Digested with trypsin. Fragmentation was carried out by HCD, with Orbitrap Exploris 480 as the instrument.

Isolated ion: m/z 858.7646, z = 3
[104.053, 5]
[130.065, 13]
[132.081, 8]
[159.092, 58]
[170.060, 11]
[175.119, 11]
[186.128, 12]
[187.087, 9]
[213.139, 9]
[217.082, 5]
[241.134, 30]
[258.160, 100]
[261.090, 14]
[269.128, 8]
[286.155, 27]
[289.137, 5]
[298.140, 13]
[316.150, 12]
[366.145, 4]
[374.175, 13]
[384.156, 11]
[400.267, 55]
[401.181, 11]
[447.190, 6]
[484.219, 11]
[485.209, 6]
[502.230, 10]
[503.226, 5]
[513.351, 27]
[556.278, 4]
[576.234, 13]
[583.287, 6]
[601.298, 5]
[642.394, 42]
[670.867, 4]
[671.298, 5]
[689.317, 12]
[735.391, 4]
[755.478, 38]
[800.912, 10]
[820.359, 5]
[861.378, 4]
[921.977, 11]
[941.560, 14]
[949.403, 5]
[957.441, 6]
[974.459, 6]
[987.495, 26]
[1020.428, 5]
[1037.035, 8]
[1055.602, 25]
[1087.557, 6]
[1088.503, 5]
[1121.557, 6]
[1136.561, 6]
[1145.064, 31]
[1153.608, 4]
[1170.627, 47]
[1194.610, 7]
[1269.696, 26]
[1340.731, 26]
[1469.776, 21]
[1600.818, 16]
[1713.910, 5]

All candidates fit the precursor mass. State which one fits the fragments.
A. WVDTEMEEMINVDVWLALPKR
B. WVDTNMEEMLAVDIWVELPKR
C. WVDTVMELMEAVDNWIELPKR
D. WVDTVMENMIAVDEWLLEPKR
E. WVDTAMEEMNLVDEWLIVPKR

Option C: WVDTVMELMEAVDNWIELPKR.

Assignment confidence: almost certain, 99%
Peak labels:
| m/z | ion |
|---|---|
| 104.053 | imm M |
| 159.092 | imm W |
| 175.119 | y1 |
| 217.082 | internal DT |
| 258.160 | a2 |
| 261.090 | internal ME |
| 286.155 | b2 |
| 298.140 | internal VDT-H2O |
| 316.150 | internal VDT |
| 374.175 | internal MEL |
| 400.267 | y3 |
| 401.181 | b3 |
| 447.190 | internal DTVM |
| 484.219 | b4-H2O |
| 502.230 | b4 |
| 513.351 | y4 |
| 583.287 | b5-H2O |
| 601.298 | b5 |
| 642.394 | y5 |
| 670.867 | y11++ |
| 735.391 | y12++ |
| 755.478 | y6 |
| 800.912 | y13++ |
| 861.378 | b7 |
| 921.977 | y15++ |
| 941.560 | y7 |
| 974.459 | b8 |
| 987.495 | y16++ |
| 1037.035 | y17++ |
| 1055.602 | y8 |
| 1087.557 | y18++ |
| 1136.561 | y19-NH3++ |
| 1145.064 | y19++ |
| 1153.608 | y9-NH3 |
| 1170.627 | y9 |
| 1194.610 | y20++ |
| 1269.696 | y10 |
| 1340.731 | y11 |
| 1469.776 | y12 |
| 1600.818 | y13 |
| 1713.910 | y14 |